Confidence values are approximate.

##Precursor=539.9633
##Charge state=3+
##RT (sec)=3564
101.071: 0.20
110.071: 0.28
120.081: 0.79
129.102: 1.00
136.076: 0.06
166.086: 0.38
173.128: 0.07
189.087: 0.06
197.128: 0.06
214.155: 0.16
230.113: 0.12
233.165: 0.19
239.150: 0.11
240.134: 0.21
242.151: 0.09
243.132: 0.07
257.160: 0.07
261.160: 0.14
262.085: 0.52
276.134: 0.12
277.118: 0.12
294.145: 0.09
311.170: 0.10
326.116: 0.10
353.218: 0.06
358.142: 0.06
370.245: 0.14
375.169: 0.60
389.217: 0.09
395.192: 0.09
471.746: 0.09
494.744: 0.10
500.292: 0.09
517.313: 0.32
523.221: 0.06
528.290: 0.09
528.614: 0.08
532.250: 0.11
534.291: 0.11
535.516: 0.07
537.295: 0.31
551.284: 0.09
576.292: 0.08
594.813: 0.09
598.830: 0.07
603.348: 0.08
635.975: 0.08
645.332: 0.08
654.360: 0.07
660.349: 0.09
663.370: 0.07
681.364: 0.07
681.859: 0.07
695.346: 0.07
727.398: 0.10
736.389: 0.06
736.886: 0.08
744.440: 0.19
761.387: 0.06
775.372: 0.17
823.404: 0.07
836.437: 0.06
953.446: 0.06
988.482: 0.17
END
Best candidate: KQIFLGGVDKHTQF
Certainty: almost certain, 99%
Modifications: none
Elemental formula: C75H116N20O20
Monoisotopic mass: 1616.8675 Da
Precursor error: +0.4 ppm
Cleavages seen: 11 of 13
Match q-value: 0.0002
From protein: ADP/ATP translocase 3 (SLC25A6, P12236)
Species: Homo sapiens
Observed mass: 1616.868 Da
Residues the ladder does not order: K1-Q2
Fragment assignments:
imm(Q): 101.071
imm(H): 110.071
b2-H2O 2+: 120.081
y1: 166.086
internal QI-CO: 214.155
internal TQ: 230.113
internal IF-CO: 233.165
b2-H2O: 239.150
b2-NH3: 240.134
internal QI: 242.151
b2: 257.160
internal IF: 261.160
y2-H2O: 276.134
y2-NH3: 277.118
y2: 294.145
b3-NH3: 353.218
b3: 370.245
internal QIF: 389.217
y3: 395.192
y9 2+: 494.744
b4: 517.313
y4: 532.250
p-NH3 3+: 534.291
y10 2+: 551.284
b11-H2O 2+: 603.348
b12-NH3 2+: 654.360
y5: 660.349
y12 2+: 681.364
y13-H2O 2+: 736.389
y13-NH3 2+: 736.886
b7: 744.440
y6: 775.372
y9: 988.482

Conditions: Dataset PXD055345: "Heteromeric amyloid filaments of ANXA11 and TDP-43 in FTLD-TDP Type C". The sample was sourced from Homo sapiens. Recorded for this sample: material: prefrontal cortex, sarkosyl-insoluble filament extract; clinical group: FTLD-TDP type C; extract: sarkosyl-insoluble, chymotrypsin digest; fraction: 1. Peptides were produced with chymotrypsin as the protease. Instrument used: Q Exactive Plus. Fragmentation used: HCD.